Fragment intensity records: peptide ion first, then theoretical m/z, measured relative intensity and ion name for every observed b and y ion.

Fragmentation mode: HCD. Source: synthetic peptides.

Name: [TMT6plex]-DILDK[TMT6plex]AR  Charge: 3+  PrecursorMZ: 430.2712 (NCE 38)
175.119 70 y1
246.156 7 y2
302.211 100 y3(2+)
345.197 63 b1
359.724 6 y4(2+)
416.266 9 y5(2+)
458.281 52 b2
472.808 40 y6(2+)
522.329 29 b5(2+)
571.365 18 b3
686.392 53 b4
718.441 3 y4
831.525 2 y5

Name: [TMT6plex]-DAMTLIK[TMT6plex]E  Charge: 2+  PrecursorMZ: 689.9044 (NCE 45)
148.060 3 y1
345.197 100 b1
416.234 57 b2
505.318 32 y2
547.275 54 b3
616.378 2 b7(2+)
618.402 16 y3
648.322 66 b4
731.486 6 y4
761.406 34 b5
832.534 6 y5
874.491 10 b6
963.575 2 y6
1034.612 4 y7

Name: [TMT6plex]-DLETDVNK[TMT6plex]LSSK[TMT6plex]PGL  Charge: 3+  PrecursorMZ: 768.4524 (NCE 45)
286.176 20 y3
345.197 100 b1
458.281 28 b2
587.324 38 b3
643.434 10 y4
687.387 18 b8(2+)
688.371 11 b4
730.466 7 y5
743.930 6 b9(2+)
750.979 4 y10(2+)
787.445 6 b10(2+)
803.398 69 b5
817.498 15 y6
902.467 12 b6
930.582 7 y7
1016.510 14 b7

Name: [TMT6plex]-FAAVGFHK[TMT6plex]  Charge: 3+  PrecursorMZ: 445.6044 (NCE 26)
257.171 100 y2(2+)
330.705 15 y3(2+)
359.216 23 y4(2+)
376.276 63 y1
377.239 2 b1
408.750 6 y5(2+)
448.276 7 b2
479.787 4 y7(2+)
480.269 7 b7(2+)
513.335 54 y2
519.313 41 b3
618.381 19 b4
660.403 5 y3
675.403 68 b5
717.424 12 y4
822.471 44 b6

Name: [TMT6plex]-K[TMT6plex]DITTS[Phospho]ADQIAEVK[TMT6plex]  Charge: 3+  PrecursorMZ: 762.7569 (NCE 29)
351.731 33 b2(2+)
376.276 77 y1
408.273 11 b3(2+)
458.797 10 b4(2+)
475.344 32 y2
604.387 34 y3
675.424 100 y4
685.842 33 y10(2+)
749.881 24 b9(2+)
788.508 25 y5
806.423 19 b10(2+)
906.463 11 b12(2+)
916.567 17 y6
1102.631 8 y8

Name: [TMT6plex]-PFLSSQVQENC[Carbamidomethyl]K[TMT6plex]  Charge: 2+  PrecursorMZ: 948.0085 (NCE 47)
327.223 12 b1
376.276 29 y1
474.291 100 b2
536.306 21 y2
587.375 45 b3
650.349 15 y3
674.407 30 b4
761.440 13 b5
779.392 7 y4
889.498 18 b6
907.451 4 y5
988.567 5 b7
1006.519 3 y6
1116.625 2 b8
1308.641 1 y9

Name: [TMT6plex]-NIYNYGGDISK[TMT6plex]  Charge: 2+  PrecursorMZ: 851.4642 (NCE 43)
344.213 100 b1
376.276 20 y1
457.297 36 b2
463.308 22 y2
576.392 18 y3
620.361 20 b3
691.419 3 y4
734.403 18 b4
748.440 3 y5
805.462 9 y6
897.467 3 b5
954.488 2 b6
968.525 4 y7
1011.510 1 b7
1082.568 2 y8
1126.537 5 b8
1245.631 1 y9

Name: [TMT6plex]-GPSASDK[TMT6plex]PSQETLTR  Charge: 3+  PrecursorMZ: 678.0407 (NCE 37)
175.119 54 y1
276.167 7 y2
287.192 31 b1
384.244 1 b2
389.251 5 y3
466.246 1 y8(2+)
471.276 7 b3
490.298 24 y4
542.314 12 b4
551.319 60 b7(2+)
599.845 2 b8(2+)
619.341 4 y5
629.346 8 b5
643.361 8 b9(2+)
644.875 100 y9(2+)
702.388 3 y10(2+)
707.391 10 b10(2+)
744.373 67 b6
745.904 4 y11(2+)
747.400 4 y6
771.912 17 b11(2+)
781.423 3 y12(2+)
822.436 13 b12(2+)
824.939 2 y13(2+)
834.432 5 y7
873.465 11 y14(2+)
878.978 5 b13(2+)
929.502 14 b14(2+)
931.484 25 y8
1288.742 2 y9
1490.801 1 y11

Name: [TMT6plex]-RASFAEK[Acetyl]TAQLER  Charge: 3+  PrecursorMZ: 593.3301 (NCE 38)
175.119 73 y1
193.639 4 b1(2+)
272.674 9 b3(2+)
304.162 14 y2
346.208 9 b4(2+)
381.727 21 b5(2+)
386.271 4 b1
417.246 24 y3
444.251 10 y7(2+)
446.248 67 b6(2+)
531.301 83 b7(2+)
545.304 37 y4
581.825 66 b8(2+)
616.341 81 y5
617.343 57 b9(2+)
681.372 97 b10(2+)
691.409 10 b4
717.389 100 y6
737.914 19 b11(2+)
762.446 10 b5
802.436 39 b12(2+)
887.495 44 y7
891.489 45 b6
1016.537 20 y8
1061.594 8 b7
1087.574 8 y9
1233.679 6 b9
1234.643 4 y10
1321.675 3 y11

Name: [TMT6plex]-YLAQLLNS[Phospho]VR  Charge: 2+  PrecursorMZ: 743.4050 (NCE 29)
175.119 56 y1
274.187 100 y2
393.234 42 b1
441.186 4 y3
506.318 26 b2
555.229 5 y4
577.355 22 b3
668.313 5 y5
705.413 31 b4
781.397 4 y6
818.497 27 b5
931.581 20 b6
980.492 6 y8
1045.624 12 b7
1093.577 6 y9